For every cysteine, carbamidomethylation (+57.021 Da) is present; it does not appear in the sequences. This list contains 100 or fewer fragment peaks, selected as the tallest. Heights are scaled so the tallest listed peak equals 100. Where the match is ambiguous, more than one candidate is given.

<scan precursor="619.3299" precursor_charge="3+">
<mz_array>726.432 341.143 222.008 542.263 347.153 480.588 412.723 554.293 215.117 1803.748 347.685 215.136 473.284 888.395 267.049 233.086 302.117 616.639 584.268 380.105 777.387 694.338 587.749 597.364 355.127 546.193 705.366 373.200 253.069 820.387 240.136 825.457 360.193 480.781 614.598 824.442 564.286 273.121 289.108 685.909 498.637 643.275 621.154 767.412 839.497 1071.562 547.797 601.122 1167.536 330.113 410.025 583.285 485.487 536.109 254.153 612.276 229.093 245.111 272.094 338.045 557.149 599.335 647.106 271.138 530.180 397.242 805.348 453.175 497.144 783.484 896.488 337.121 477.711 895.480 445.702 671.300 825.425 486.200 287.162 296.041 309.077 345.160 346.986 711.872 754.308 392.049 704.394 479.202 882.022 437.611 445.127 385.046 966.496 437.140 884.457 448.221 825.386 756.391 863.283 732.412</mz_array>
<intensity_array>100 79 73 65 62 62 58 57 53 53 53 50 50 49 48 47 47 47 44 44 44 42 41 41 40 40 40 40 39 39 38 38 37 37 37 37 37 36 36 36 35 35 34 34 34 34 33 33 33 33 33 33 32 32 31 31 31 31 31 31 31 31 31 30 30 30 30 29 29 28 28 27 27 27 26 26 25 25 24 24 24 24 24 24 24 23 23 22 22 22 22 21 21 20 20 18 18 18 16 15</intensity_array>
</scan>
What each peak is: 412.723 y7++, 473.284 y4, 777.387 b7, 824.442 y7, 767.412 y6, 896.488 y8 isotope, 895.480 y8
Proposed sequence: VSNSIFELAAGFFGQLR (0.90)
Modifications: none
Chemical formula: C86H130N22O24
Calculated monoisotopic mass: 1854.9628 Da
Intensity explained: 8%
Bond coverage: 5 of 16
Source protein: Peroxisomal hydratase-dehydrogenase-epimerase (FOX2, Q02207)
Order not shown by the fragments: V1-E7, L8-A9, G14-R17

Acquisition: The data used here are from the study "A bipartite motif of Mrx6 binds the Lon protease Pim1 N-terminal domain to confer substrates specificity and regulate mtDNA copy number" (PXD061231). Species of origin: Saccharomyces cerevisiae. Experimental condition: material: mitochondria. Protease: trypsin. MS/MS acquired on impact II. Where isotope peaks gave a fragment's charge, it was converted to its singly charged m/z.